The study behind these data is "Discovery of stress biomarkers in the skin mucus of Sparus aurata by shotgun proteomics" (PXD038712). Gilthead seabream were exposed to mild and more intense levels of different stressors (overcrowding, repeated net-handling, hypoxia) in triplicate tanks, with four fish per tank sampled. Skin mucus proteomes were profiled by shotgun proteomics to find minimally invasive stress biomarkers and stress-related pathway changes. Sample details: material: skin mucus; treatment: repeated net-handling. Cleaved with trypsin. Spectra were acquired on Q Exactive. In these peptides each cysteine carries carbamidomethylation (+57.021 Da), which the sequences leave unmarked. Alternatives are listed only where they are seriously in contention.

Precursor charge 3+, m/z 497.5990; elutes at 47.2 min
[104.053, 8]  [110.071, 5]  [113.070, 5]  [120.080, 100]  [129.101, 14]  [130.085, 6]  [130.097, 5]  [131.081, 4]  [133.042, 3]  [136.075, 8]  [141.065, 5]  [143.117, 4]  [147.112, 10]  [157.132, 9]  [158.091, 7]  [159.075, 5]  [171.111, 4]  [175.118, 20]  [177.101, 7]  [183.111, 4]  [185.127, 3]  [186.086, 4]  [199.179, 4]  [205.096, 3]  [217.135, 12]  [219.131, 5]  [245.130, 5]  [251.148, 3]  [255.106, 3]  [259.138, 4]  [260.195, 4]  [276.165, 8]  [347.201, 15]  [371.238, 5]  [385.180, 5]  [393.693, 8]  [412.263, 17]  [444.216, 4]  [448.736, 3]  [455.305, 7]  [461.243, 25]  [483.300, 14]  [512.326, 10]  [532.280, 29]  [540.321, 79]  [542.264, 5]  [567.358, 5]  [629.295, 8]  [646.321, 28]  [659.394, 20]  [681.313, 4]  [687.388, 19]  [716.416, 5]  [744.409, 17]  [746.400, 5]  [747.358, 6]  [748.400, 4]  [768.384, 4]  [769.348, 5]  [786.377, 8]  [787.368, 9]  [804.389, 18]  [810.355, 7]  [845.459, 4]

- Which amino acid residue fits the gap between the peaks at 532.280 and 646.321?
  Gap 114.041: asparagine (N), residue mass 114.043.

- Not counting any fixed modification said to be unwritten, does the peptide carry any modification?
  Negative.

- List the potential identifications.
  RALAAGFGTNANATR, probability 0.99

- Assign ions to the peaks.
  120.080 (Imm-F); 540.321 (b6); 532.280 (y5); 646.321 (y6); 461.243 (y4); 659.394 (a7); 175.118 (y1); 687.388 (b7); 804.389 (y8); 744.409 (b8); 412.263 (b4); 347.201 (y3); 483.300 (b5); 512.326 (a6); 787.368 (y8-NH3); 157.132 (int(AL-CO)); 786.377 (y8-H2O); 629.295 (y6-NH3); 276.165 (y2); 393.693 (y8-H2O²⁺); 455.305 (a5); 177.101 (int(GF-CO)); 158.091 (y1-NH3); 716.416 (a8); 159.075 (int(GT)); 141.065 (int(GT-H2O)); 444.216 (y4-NH3); 186.086 (int(NA)); 845.459 (b9); 131.081 (int(GT-CO)); 259.138 (y2-NH3); 185.127 (int(AL)); 205.096 (int(GF))

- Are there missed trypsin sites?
  The count is 1, after R1.

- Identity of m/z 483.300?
  The peak at m/z 483.300 comes from b5, that is, the first 5 residues (RALAA), charge 1+.